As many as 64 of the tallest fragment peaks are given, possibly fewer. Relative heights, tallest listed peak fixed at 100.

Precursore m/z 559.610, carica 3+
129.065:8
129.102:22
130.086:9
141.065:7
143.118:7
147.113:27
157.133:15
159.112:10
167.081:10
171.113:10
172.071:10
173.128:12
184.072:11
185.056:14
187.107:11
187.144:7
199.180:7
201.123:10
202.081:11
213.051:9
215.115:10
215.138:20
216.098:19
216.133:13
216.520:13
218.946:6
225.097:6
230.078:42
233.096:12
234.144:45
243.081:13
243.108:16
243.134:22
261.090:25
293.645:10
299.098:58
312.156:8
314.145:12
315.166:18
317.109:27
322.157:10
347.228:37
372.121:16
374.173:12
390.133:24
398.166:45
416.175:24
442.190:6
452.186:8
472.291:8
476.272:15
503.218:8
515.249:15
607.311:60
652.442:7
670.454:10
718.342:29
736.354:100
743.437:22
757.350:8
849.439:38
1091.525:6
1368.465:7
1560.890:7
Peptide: NDSVVAGGGAIEMELSK (high)
Bonds covered: 13 of 16 | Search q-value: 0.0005 | Protein match: T-complex protein 1 subunit eta (Cct7, P80313) | Location: 402-418 | Organism: Mus musculus
Fragment ions:
mz,ion
129.065,internal AG
129.102,y1-H2O
130.086,y1-NH3
143.118,internal VA-CO
147.113,y1
159.112,internal SV-CO
171.113,internal VA
172.071,internal GGG
173.128,internal LS-CO
187.107,internal SV
201.123,internal LS
202.081,a2
213.051,b2-NH3
215.138,internal IE-CO
216.133,y2-H2O
230.078,b2
233.096,internal EM-CO
234.144,y2
243.081,internal EM-H2O
243.108,internal AGGG
243.134,internal IE
261.090,internal EM
299.098,b3-H2O
317.109,b3
347.228,y3
372.121,internal EME-H2O
374.173,internal IEM
390.133,internal EME
398.166,b4-H2O
416.175,b4
476.272,y4
503.218,internal IEME
515.249,b5
607.311,y5
718.342,y6-H2O
736.354,y6
757.350,b9
849.439,y7
1091.525,y11

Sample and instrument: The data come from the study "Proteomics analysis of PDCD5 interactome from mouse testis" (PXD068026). Organism of origin: Mus musculus. Proteolytic enzyme: trypsin. The data come from Q Exactive Plus. Note that fragments of known charge are reported as if singly charged.